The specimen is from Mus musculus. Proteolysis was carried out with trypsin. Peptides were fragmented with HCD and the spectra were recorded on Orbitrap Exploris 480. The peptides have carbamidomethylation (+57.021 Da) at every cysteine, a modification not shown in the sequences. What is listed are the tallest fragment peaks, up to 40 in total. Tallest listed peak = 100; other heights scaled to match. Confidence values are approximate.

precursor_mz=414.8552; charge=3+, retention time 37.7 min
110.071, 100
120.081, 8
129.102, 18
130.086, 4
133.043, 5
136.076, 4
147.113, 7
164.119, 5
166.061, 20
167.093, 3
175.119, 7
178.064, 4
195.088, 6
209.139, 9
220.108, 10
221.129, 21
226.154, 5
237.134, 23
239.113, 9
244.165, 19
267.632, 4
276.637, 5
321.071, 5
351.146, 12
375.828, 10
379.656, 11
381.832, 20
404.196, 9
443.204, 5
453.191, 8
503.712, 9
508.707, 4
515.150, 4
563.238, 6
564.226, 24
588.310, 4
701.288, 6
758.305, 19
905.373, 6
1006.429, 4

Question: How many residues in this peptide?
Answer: 10 amino acid residues.

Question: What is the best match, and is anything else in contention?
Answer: VHTFGHCCPK
Conf.: confident, 99%

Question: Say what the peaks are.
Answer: 147.113 (y1 +K) | 244.165 (y2 +P) | 404.196 (y3 +C) | 564.226 (y4 +C) | 701.288 (y5 +H) | 351.146 (y5 2+) | 758.305 (y6 +G) | 379.656 (y6 2+) | 905.373 (y7 +F) | 453.191 (y7 2+) | 1006.429 (y8 +T) | 503.712 (y8 2+) | 381.832 (y9 3+ +H) | 237.134 (b2 +VH) | 129.102 (y1-H2O) | 130.086 (y1-NH3) | 226.154 (y2-H2O) | 563.238 (y9-H2O 2+) | 209.139 (a2) | 167.093 (internal-GH-CO) | 195.088 (internal-GH) | 239.113 (internal-HT) | 321.071 (internal-CC) | 443.204 (internal-HTFG) | 515.150 (internal-GHCC) | 110.071 (Imm-H) | 120.081 (Imm-F) | 133.043 (Imm-C(cam))